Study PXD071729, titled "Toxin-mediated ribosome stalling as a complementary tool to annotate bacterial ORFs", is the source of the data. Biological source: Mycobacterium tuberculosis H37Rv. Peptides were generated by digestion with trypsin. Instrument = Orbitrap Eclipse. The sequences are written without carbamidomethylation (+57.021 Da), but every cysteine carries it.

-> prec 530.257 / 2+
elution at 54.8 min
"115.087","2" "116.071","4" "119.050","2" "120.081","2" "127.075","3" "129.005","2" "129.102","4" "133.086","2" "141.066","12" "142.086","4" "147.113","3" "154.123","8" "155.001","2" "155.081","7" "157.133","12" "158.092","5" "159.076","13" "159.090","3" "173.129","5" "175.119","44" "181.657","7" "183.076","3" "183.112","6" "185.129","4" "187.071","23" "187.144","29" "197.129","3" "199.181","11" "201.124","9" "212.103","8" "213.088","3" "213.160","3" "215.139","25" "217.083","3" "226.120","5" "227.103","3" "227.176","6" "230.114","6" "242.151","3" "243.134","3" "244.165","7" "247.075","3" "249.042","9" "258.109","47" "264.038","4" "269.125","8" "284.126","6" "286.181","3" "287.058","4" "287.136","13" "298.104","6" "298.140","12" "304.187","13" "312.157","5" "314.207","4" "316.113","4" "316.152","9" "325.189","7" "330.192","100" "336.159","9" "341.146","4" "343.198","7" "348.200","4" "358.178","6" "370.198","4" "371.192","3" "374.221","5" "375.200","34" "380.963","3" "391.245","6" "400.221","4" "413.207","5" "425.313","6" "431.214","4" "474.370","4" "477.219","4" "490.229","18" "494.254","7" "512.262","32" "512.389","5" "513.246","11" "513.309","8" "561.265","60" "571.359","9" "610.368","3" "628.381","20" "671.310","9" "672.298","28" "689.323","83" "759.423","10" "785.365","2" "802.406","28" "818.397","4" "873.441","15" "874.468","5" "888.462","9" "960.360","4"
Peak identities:
| m/z | ion |
|---|---|
| 175.119 | y1 |
| 375.200 | y3 |
| 490.229 | y4 |
| 561.265 | y5 |
| 689.323 | y6 |
| 802.406 | y7 |
| 873.441 | y8 |
| 187.071 | b2 |
| 258.109 | b3 |
| 371.192 | b4 |
| 158.092 | y1-NH3 |
| 287.136 | y2-NH3 |
| 358.178 | y3-NH3 |
| 671.310 | y6-H2O |
| 672.298 | y6-NH3 |
| 336.159 | y6-H2O++ |
| 159.076 | a2 |
| 230.114 | a3 |
| 343.198 | a4 |
| 157.133 | int AL-CO |
| 185.129 | int AL |
| 242.151 | int LQ |
| 298.104 | int DAE-H2O |
| 316.113 | int DAE |
Peptide call: ADALQADAER
Conf.: 99%
Not ruled out: none close
Mods: none
Formula: C42H70N14O18
Monoisotopic mass: 1058.4993 Da
Explained intensity: 46%
Cleavages seen: 7 of 9
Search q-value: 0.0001
Species: Mycobacterium tuberculosis
Measured neutral mass: 1058.499 Da
Order not fixed by the main ion series: A1-D2, A8-E9